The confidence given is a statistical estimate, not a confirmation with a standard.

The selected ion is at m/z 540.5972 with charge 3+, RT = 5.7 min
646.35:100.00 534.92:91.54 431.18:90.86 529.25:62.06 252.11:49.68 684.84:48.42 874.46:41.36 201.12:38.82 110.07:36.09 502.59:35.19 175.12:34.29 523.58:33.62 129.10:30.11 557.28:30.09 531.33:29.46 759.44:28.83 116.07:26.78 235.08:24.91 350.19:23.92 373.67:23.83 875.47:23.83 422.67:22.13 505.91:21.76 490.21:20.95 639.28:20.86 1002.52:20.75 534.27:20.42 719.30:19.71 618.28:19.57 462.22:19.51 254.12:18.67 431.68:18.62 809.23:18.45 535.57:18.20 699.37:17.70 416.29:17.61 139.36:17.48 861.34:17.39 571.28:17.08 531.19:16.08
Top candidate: NHTHQQDIDDLKR - confident
Mods: none | Formula: C66H106N24O24 | Share of listed intensity explained: 60% | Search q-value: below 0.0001 | Precursor neutral mass: 1618.770 Da | Order not fixed by the main ion series: T3-H4, L11-K12
Peak labels:
110.07 immonium H
175.12 y1
235.08 b2-NH3
252.11 b2
373.67 b6 2+
416.29 y3
422.67 b7-NH3 2+
431.18 b7 2+
490.21 b4
502.59 y12 3+
531.33 y4
534.92 precursor-NH3 3+
557.28 y9-NH3 2+
618.28 b5
646.35 y5
684.84 y11 2+
759.44 y6
874.46 y7
1002.52 y8

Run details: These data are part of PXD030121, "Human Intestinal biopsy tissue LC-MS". Derived from Homo sapiens. Conditions of this sample: material: colon biopsy tissue; clinical group: severe ulcerative colitis; treatment: none (no infliximab history). Protein cleavage by trypsin. Precursors were fragmented using HCD; instrument: Orbitrap Exploris 480.